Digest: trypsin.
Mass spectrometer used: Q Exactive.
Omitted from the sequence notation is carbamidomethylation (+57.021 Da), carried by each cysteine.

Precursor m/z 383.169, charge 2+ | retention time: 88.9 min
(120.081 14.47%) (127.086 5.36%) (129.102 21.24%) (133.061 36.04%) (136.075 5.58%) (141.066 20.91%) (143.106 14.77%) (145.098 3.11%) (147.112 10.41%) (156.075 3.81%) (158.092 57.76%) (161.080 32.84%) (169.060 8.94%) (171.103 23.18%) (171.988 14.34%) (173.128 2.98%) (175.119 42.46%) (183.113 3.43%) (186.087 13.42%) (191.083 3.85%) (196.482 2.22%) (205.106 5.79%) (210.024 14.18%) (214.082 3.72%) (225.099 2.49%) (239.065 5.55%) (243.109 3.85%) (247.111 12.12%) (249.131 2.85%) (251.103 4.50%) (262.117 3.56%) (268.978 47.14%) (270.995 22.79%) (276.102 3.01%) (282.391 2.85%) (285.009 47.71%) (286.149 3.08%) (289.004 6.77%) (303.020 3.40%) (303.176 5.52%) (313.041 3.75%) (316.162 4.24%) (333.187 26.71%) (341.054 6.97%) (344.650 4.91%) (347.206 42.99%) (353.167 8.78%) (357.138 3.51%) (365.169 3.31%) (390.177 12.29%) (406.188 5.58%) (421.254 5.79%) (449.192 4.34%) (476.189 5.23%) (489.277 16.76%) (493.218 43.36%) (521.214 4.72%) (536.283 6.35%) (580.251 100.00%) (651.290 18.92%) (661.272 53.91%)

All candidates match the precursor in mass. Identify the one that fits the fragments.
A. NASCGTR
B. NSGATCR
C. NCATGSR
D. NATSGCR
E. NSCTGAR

Candidate A, NASCGTR.

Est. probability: 0.95
Identified fragments:
580.251,y5
158.092,a2
493.218,y4
175.119,y1
333.187,y3
651.290,y6
186.087,b2
247.111,y4^2+
169.060,b2-NH3
476.189,y4-NH3
316.162,y3-NH3